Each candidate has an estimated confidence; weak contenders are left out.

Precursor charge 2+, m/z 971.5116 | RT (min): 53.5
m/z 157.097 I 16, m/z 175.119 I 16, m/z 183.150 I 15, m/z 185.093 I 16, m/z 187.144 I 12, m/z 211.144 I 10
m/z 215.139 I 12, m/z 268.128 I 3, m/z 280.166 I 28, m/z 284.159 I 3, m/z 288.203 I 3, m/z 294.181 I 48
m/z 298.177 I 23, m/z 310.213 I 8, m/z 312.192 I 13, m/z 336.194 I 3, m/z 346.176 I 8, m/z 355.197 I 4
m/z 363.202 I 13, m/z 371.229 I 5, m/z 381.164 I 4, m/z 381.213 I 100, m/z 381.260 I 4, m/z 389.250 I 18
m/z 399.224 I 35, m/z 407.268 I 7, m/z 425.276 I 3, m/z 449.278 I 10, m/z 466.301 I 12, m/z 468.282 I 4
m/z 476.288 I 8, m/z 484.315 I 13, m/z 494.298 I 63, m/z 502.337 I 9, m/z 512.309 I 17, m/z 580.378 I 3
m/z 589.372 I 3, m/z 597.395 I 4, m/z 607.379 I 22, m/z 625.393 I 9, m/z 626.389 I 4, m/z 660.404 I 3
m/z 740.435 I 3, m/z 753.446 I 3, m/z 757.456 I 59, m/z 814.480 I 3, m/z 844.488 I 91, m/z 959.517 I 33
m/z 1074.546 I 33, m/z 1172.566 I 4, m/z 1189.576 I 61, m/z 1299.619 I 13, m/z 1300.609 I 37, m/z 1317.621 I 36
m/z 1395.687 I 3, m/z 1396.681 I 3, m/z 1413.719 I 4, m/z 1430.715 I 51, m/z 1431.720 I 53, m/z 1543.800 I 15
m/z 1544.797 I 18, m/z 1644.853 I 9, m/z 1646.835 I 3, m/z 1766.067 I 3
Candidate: SPLTILQDDN[+0.9840]SPGTLTLR [0.99]
Chemical formula: C83H140N22O31 | Theoretical neutral mass: 1941.0055 Da | Mass error: +1.6 ppm | Residues the ladder does not order: S1-P2, G13-T14
Assigned peaks:
157.097	a2
175.119	y1
183.150	int PL-CO
185.093	b2
187.144	int LT-CO
211.144	int PL
215.139	int LT
280.166	b3-H2O
288.203	y2
294.181	int PLT-H2O
298.177	b3
312.192	int PLT
371.229	a4
381.213	b4-H2O
389.250	y3
399.224	b4
425.276	int PLTI
484.315	a5
494.298	b5-H2O
502.337	y4
512.309	b5
597.395	a6
607.379	b6-H2O
625.393	b6
660.404	y6
740.435	y7-NH3
753.446	b7
757.456	y7
844.488	y8
959.517	y9
1074.546	y10
1189.576	y11
1299.619	y12-H2O
1300.609	y12-NH3
1317.621	y12
1430.715	y13
1431.720	y13 iso1
1543.800	y14
1544.797	y14 iso1
1644.853	y15

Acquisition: Sampled organism(s): Homo sapiens. The proteins had been digested by trypsin. Fragmentation mode: HCD.